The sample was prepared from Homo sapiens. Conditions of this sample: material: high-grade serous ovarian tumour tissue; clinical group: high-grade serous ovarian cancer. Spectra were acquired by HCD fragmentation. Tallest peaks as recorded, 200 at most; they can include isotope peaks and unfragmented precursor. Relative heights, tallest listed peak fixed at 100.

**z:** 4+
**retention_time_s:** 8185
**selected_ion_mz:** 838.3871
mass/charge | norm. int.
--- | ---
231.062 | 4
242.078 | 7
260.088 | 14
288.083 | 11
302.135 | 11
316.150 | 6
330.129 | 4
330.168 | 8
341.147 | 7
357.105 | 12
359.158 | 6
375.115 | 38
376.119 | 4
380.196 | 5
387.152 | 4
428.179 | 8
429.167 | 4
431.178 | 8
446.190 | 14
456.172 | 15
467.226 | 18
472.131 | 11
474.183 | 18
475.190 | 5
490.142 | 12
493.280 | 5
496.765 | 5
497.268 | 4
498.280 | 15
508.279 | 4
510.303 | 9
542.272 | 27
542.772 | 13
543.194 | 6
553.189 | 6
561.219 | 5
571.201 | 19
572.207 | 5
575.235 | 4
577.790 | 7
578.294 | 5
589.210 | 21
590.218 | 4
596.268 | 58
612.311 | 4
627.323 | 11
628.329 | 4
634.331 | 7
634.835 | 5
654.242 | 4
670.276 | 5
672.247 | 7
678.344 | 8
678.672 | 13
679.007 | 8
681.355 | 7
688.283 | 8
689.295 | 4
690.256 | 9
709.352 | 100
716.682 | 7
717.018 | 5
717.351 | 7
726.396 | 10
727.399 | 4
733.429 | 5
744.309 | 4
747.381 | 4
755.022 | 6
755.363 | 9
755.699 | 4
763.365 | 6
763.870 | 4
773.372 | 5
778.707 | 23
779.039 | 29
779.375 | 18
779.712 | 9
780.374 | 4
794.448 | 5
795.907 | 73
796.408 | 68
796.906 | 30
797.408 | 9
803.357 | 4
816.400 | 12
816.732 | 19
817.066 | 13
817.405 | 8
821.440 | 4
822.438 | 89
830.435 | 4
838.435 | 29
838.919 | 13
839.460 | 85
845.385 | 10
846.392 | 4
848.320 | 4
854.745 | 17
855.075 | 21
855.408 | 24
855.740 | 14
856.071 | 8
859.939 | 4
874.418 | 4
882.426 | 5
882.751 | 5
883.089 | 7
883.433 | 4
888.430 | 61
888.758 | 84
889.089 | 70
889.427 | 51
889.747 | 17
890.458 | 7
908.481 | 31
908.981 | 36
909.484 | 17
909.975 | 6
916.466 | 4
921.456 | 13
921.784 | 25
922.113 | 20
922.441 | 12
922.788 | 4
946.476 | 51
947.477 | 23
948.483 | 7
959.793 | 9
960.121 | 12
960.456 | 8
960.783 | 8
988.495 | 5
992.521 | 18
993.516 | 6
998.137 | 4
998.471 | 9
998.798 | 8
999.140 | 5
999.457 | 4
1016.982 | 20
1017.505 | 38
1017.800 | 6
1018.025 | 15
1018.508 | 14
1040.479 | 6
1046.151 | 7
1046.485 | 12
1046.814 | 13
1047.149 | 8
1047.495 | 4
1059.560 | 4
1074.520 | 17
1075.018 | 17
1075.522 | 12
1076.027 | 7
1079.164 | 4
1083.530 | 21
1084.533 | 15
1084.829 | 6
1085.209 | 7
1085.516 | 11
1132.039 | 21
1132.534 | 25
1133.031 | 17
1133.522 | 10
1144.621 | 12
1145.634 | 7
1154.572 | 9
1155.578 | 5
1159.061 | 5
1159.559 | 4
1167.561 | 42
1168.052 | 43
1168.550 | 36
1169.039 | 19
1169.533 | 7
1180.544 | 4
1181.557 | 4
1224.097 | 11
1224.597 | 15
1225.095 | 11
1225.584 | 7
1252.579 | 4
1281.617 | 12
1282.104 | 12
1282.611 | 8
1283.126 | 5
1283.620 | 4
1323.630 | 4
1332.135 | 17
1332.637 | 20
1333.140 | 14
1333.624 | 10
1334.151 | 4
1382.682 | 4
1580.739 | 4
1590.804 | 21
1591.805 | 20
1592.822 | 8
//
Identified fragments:
* 498.280 = y4
* 627.323 = y5 +E
* 726.396 = y6 +V
* 946.476 = y8 +GY
* 1083.530 = y9 +H
* 542.272 = y9++
* 1154.572 = y10 +A
* 577.790 = y10++
* 634.331 = y11++ +I
* 747.381 = y13++ +PE
* 1590.804 = y14 +P
* 795.907 = y14++
* 908.481 = y16++ +PK
* 988.495 = y17++ +C[Carbamidomethyl]
* 678.344 = y18+++ +G
* 1074.520 = y19++ +D
* 716.682 = y19+++
* 1132.039 = y20++ +D
* 755.022 = y20+++
* 1167.561 = y21++ +A
* 778.707 = y21+++
* 1224.097 = y22++ +I
* 816.400 = y22+++
* 1281.617 = y23++ +D
* 854.745 = y23+++
* 1332.135 = y24++ +T
* 888.430 = y24+++
* 921.456 = y25+++ +V
* 959.793 = y26+++ +D
* 998.137 = y27+++ +N[Deamidated]
* 1046.151 = y29+++ +SG
* 302.135 = b3 +VDS
* 359.158 = b4 +G
* 474.183 = b5 +N[Deamidated]
* 589.210 = b6 +D
* 688.283 = b7 +V
* 1323.630 = y24-NH3++
* 341.147 = b4-H2O
* 456.172 = b5-H2O
* 571.201 = b6-H2O
* 670.276 = b7-H2O
* 446.190 = a5
* 561.219 = a6
* 231.062 = int N[Deamidated]D
* 242.078 = int DSG-H2O
* 260.088 = int DSG
* 288.083 = int GN[Deamidated]D
* 316.150 = int DVT
* 330.129 = int N[Deamidated]DV
* 330.168 = int TDI
* 375.115 = int DSGN[Deamidated]
* 387.152 = int GN[Deamidated]DV
* 431.178 = int N[Deamidated]DVT
* 508.279 = int PPEIA
* 376.119 = int DSGN[Deamidated] M+1
* 475.190 = b5 M+1
* 542.772 = y9++ M+1
* 572.207 = b6-H2O M+1
* 578.294 = y10++ M+1
* 590.218 = b6 M+1
* 628.329 = y5 M+1
* 634.835 = y11++ M+1
* 678.672 = y18+++ M+1
* 679.007 = y18+++ M+2
* 717.018 = y19+++ M+1
* 717.351 = y19+++ M+2
* 727.399 = y6 M+1
* 755.363 = y20+++ M+1
* 755.699 = y20+++ M+2
* 779.039 = y21+++ M+1
* 779.375 = y21+++ M+2
* 779.712 = y21+++ M+3
* 796.408 = y14++ M+1
* 796.906 = y14++ M+2
* 797.408 = y14++ M+3
* 816.732 = y22+++ M+1
* 817.066 = y22+++ M+2
* 817.405 = y22+++ M+3
* 855.075 = y23+++ M+1
* 855.408 = y23+++ M+2
* 855.740 = y23+++ M+3
* 888.758 = y24+++ M+1
* 889.089 = y24+++ M+2
* 889.427 = y24+++ M+3
* 908.981 = y16++ M+1
* 909.484 = y16++ M+2
* 921.784 = y25+++ M+1
* 922.113 = y25+++ M+2
* 922.441 = y25+++ M+3
* 947.477 = y8 M+1
* 948.483 = y8 M+2
* 960.121 = y26+++ M+1
* 960.456 = y26+++ M+2
* 960.783 = y26+++ M+3
* 998.471 = y27+++ M+1
* 998.798 = y27+++ M+2
* 999.140 = y27+++ M+3
* 1046.485 = y29+++ M+1
* 1046.814 = y29+++ M+2
* 1047.149 = y29+++ M+3
* 1075.018 = y19++ M+1
* 1075.522 = y19++ M+2
* 1076.027 = y19++ M+3
* 1084.533 = y9 M+1
* 1132.534 = y20++ M+1
* 1133.031 = y20++ M+2
* 1155.578 = y10 M+1
* 1224.597 = y22++ M+1
* 1225.095 = y22++ M+2
* 1332.637 = y24++ M+1
* 1333.140 = y24++ M+2
* 1591.805 = y14 M+1
* 1592.822 = y14 M+2
First choice: VDSGN[Deamidated]DVTDIADDGC[Carbamidomethyl]PKPPEIAHGYVEHSVR, 99%
PTMs: deamidation on N5 and carbamidomethylation on C15; Formula: C141H216N40O53S; Monoisotopic mass: 3349.5157 Da; Cleavages seen: 23 of 30; Protein match: Haptoglobin (HP, P00738); Taxon: Homo sapiens; Neutral mass: 3349.519 Da; Order not shown by the fragments: V1-D2, P16-K17, P19-E20, G24-Y25, H28-R31